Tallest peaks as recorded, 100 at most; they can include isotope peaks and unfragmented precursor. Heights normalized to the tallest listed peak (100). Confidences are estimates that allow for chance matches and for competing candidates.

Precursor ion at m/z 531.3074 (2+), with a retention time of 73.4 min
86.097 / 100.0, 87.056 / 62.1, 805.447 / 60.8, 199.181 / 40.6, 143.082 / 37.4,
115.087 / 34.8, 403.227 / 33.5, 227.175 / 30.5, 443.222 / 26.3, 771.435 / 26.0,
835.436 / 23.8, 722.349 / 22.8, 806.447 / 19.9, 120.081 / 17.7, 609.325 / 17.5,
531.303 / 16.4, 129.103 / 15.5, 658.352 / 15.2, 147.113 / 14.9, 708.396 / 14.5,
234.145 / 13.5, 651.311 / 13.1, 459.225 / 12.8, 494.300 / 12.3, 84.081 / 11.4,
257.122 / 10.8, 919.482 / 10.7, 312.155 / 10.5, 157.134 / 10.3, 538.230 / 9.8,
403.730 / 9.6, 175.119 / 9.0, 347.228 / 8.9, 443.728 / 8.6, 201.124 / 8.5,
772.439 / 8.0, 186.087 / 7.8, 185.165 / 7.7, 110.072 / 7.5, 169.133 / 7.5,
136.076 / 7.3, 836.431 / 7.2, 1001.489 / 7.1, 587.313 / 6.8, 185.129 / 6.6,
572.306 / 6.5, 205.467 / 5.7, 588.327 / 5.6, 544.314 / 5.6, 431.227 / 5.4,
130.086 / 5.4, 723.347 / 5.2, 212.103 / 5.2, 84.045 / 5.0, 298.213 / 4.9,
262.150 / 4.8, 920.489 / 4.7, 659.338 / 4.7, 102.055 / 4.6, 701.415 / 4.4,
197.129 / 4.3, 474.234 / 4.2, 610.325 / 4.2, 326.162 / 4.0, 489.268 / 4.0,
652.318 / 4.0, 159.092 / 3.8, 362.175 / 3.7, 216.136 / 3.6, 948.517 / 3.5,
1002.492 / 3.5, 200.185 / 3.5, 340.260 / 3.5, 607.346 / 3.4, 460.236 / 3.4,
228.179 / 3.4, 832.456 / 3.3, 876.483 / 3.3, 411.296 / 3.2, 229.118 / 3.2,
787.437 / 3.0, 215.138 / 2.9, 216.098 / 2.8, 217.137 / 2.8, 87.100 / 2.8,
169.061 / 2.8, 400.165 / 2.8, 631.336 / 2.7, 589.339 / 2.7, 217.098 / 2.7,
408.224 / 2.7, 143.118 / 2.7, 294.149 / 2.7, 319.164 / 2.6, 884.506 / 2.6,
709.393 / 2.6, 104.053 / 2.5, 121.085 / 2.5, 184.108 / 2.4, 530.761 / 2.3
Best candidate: LLLAIM(+15.99)ESR
ID confidence: 0.50
Also possible: LLLALM(+15.99)ESR, probability 0.50
Mass alone cannot separate the I and L versions.
Measured neutral mass: 1060.600 Da
Fragment annotation, assuming the first:
| m/z | ion |
|---|---|
| 86.097 | imm. L/I |
| 199.181 | a2 |
| 227.175 | b2 |
| 771.435 | y7-CH4SO |
| 835.436 | y7 |
| 722.349 | y6 |
| 531.303 | parent 2+ |
| 658.352 | y6-CH4SO |
| 651.311 | y5 |
| 538.230 | y4 |
| 175.119 | y1 |
| 772.439 | y7-CH4SO M+1 |
| 587.313 | y5-CH4SO |
| 723.347 | y6 M+1 |
| 84.045 | imm. E-H2O |
| 298.213 | int. LLA |
| 262.150 | y2 |
| 102.055 | imm. E |
| 474.234 | y4-CH4SO |
| 326.162 | y5 2+ |
| 652.318 | y5 M+1 |
| 948.517 | y8 |
| 200.185 | a2 M+1 |
| 340.260 | b3 |
| 228.179 | b2 M+1 |
| 411.296 | b4 |
| 87.100 | imm. L/I M+1 |
| 104.053 | imm. M |

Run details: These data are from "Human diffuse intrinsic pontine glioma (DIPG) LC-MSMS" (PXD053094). The specimen is from Homo sapiens. Experimental condition: material: anti-Flag immunoprecipitate from whole-cell lysate; extract: Flag affinity pull-down, SDS-PAGE gel bands. The protease here was trypsin. Fragmentation was carried out by HCD, with Q Exactive HF as the instrument.